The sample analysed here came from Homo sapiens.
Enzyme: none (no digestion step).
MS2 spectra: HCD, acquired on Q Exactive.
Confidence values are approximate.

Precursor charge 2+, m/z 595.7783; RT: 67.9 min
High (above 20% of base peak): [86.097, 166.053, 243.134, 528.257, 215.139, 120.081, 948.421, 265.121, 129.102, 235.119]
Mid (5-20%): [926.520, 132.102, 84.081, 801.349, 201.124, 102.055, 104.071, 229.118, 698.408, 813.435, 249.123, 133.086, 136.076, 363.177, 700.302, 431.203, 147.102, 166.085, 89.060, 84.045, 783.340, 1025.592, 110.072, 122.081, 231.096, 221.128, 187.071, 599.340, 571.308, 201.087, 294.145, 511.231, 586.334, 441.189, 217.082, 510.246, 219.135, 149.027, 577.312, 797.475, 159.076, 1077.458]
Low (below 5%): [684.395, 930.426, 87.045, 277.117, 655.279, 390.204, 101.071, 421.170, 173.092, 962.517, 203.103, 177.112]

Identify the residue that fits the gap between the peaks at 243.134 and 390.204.
Gap of 147.070 observed, consistent with residue mass 147.068 for phenylalanine (F).

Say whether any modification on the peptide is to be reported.
No, there is none to report.

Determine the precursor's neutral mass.
The m/z less the proton mass (1.00728), all multiplied by 2, is 1189.542 Da.

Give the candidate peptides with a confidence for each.
- IEFTGDPHQF: 99%

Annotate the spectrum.
m/z 166.09: y1
m/z 294.15: y2
m/z 431.20: y3
m/z 528.26: y4
m/z 700.30: y6
m/z 801.35: y7
m/z 948.42: y8
m/z 1077.46: y9
m/z 243.13: b2
m/z 390.20: b3
m/z 277.12: y2-NH3
m/z 510.25: y4-H2O
m/z 511.23: y4-NH3
m/z 783.34: y7-H2O
m/z 215.14: a2
m/z 159.08: internal TG
m/z 221.13: internal FT-CO
m/z 235.12: internal PH
m/z 249.12: internal FT
m/z 363.18: internal PHQ
m/z 421.17: internal FTGD
m/z 84.05: Imm-E-H2O
m/z 86.10: Imm-L/I
m/z 101.07: Imm-Q
m/z 102.06: Imm-E
m/z 110.07: Imm-H
m/z 120.08: Imm-F
Likely interfering peptide: VEVKDIELVM(+15.99) [z=2] - y1 166.05, b2 229.12, y2 265.12, b5 571.31, b6 684.40, b7 813.44, b8 926.52, y8 962.52, b9 1025.59